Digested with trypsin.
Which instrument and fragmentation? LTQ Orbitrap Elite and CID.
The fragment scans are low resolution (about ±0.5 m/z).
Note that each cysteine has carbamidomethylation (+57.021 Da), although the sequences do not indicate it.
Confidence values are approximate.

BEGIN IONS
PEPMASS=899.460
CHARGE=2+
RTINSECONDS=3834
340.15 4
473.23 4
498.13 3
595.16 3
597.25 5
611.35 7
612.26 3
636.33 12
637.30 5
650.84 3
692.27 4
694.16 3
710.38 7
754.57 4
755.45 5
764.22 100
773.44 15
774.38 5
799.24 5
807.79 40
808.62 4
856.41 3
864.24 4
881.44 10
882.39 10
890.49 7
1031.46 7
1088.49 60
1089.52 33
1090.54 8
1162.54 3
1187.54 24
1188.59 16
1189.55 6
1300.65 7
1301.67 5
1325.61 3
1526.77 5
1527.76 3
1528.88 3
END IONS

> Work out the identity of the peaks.
y4 at 473.23 | b5 at 498.13 | b6 at 611.35 | b6 iso1 at 612.26 | y5 at 636.33 | y5 iso1 at 637.30 | y11++ at 650.84 | b7-H2O at 692.27 | b7 at 710.38 | y13++ at 764.22 | y6 at 773.44 | y6 iso1 at 774.38 | y14++ at 807.79 | prec-H2O++ at 890.49 | y8 at 1031.46 | y9 at 1088.49 | y9 iso1 at 1089.52 | b11 at 1162.54 | y10 at 1187.54 | y10 iso1 at 1188.59 | y11 at 1300.65 | y11 iso1 at 1301.67 | b12 at 1325.61 | y13 at 1526.77 | y13 iso1 at 1527.76

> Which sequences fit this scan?
ALSPEIVGEEHYQVAR [99%]

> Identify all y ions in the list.
y4, y5, y6, y8, y9, y10, y11, y13 and y14.

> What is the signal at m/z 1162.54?
m/z 1162.54 corresponds to b11, i.e. the first 11 residues (ALSPEIVGEEH), charge 1+.

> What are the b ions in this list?
b5, b6, b7, b11 and b12.

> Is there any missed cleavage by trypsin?
No missed cleavages.